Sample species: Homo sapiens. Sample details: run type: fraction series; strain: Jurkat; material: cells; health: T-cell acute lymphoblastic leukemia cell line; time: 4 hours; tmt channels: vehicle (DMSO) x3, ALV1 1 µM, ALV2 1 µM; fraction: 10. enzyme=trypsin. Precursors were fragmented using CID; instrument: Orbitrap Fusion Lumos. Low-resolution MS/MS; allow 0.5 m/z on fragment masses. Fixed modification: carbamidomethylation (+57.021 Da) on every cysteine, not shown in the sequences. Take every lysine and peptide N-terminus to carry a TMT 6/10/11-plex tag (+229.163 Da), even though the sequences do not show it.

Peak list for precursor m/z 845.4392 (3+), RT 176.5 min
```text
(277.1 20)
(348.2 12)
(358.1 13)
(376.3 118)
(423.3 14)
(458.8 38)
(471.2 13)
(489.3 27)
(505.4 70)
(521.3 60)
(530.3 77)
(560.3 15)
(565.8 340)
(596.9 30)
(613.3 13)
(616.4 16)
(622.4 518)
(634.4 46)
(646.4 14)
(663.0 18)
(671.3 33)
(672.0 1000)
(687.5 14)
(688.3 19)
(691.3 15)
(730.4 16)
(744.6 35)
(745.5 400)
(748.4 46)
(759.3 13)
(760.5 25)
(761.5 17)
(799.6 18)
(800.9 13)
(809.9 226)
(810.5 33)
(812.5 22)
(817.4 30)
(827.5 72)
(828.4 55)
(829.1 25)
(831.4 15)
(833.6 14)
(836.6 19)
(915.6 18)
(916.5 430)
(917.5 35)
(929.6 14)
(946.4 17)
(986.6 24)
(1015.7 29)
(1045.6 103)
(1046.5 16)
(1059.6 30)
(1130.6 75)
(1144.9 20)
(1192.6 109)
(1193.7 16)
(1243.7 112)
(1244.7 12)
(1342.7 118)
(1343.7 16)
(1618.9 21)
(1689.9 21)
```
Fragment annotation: {"y1": 376.3, "y6 2+": 458.8, "y2": 505.4, "b8 2+": 530.3, "b9 2+": 565.8, "y8 2+": 596.9, "b10 2+": 622.4, "y3": 634.4, "b11 2+": 672.0, "b12 2+": 745.5, "y4": 748.4, "b13 2+": 809.9, "a6": 817.4, "y6": 916.5, "y6 M+1": 917.5, "b7": 946.4, "y16-H2O 2+": 986.6, "b17 2+": 1015.7, "y7": 1045.6, "y7 M+1": 1046.5, "b8": 1059.6, "b9": 1130.6, "y8": 1192.6, "y8 M+1": 1193.7, "b10": 1243.7, "b10 M+1": 1244.7, "b11": 1342.7, "b11 M+1": 1343.7, "b13": 1618.9}
Rank 1: AEDNADTLALVFEAPNQ(deam)EK
ID confidence: 85%
Other contenders: AEDNADTLALVFEAPN(deam)QEK [15%]
Too few site-determining ions to place the modification firmly.
Calculated mass: 2533.2954 Da; Bonds covered: 11 of 18; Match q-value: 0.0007; Source protein: Proliferating cell nuclear antigen (PCNA, P12004); Residues: 92-110; Organism: Homo sapiens; Precursor neutral mass: 2533.296 Da; Stretches of unproven order: A1-T7, A14-P15